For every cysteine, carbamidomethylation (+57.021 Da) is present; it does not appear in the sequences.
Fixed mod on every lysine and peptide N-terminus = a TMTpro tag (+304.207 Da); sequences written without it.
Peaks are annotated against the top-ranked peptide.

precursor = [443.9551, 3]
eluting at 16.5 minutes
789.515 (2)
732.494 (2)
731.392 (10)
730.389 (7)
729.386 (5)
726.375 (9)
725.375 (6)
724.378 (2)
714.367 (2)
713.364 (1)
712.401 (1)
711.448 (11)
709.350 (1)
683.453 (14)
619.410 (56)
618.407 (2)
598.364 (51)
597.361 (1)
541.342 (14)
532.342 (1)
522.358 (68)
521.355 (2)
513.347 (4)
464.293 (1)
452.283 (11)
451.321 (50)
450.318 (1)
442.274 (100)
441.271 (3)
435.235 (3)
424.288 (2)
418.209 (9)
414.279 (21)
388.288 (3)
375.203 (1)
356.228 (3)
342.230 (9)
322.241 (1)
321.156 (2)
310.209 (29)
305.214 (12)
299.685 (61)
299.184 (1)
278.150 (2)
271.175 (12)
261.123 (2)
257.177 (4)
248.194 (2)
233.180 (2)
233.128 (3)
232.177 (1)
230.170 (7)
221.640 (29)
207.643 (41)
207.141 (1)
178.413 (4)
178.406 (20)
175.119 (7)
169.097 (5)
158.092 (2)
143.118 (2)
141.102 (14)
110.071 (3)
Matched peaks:
y_1	451.321
y_2	522.358
y_3	619.410
y_3 2+	310.209
y_4	732.494
y_5	789.515
b_1	442.274
b_1 2+	221.640
b_2	541.342
b_2 2+	271.175
b_3	598.364
b_3 2+	299.685
b_4	711.448
b_4 2+	356.228
a_1	414.279
a_2	513.347
a_4	683.453
internal PA-CO	141.102
internal PA	169.097
H immonium	110.071
tag ion	305.214
Ranking:
#1 HVGLPAK (confidence 98%)
PTMs: only the fixed ones
Elemental formula: C49[13C]14H106N12[15N]4O14
Calculated monoisotopic mass: 1328.8426 Da
Share of listed intensity explained: 74%
Backbone bonds with an ion: 6 of 6
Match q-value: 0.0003
Measured neutral mass: 1328.843 Da

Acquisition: Source organism: Homo sapiens. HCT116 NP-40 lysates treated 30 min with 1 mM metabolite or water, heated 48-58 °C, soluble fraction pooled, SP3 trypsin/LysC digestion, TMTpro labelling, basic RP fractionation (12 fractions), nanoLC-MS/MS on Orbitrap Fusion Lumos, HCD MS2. The sample: strain: HCT116; material: cell lysate; extract: soluble fraction after 48-58 °C heat gradient; multiplexed treatments: water control, O-acetyl-ADP-ribose, ADP-ribose, nicotinamide, NAD, AMP (1 mM each). Cleavage enzyme: trypsin. Instrument and fragmentation method: Orbitrap Fusion Lumos, HCD.